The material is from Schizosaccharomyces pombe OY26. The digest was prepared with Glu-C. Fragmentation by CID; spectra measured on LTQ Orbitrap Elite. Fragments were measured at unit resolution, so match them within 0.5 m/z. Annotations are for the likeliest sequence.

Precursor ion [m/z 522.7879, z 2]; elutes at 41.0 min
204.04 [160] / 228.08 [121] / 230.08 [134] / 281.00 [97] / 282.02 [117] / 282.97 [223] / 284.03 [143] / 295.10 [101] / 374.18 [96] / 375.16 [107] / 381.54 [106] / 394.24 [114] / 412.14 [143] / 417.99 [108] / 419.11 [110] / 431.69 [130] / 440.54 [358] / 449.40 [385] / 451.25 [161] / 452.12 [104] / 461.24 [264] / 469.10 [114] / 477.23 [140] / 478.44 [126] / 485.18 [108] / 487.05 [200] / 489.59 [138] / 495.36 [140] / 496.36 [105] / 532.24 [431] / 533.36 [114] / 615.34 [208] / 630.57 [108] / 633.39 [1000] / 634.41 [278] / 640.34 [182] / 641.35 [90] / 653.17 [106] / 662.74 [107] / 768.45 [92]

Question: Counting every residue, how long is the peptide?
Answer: It has 11 residues.

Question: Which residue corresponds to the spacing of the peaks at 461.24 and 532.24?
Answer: It works out to 71.00, which fits alanine (A) (residue mass 71.04).

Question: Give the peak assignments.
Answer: y2 at 204.04, y4 at 374.18, y5 at 461.24, y6 at 532.24, y7 at 633.39, y9++ at 431.69, b3 at 284.03, b4 at 412.14, b4-H2O at 394.24, b7-H2O at 653.17, y6 iso1 at 533.36, y7 iso1 at 634.41

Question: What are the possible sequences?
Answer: (-17.03)-QATKTASGLGK
Chance of being right: 0.99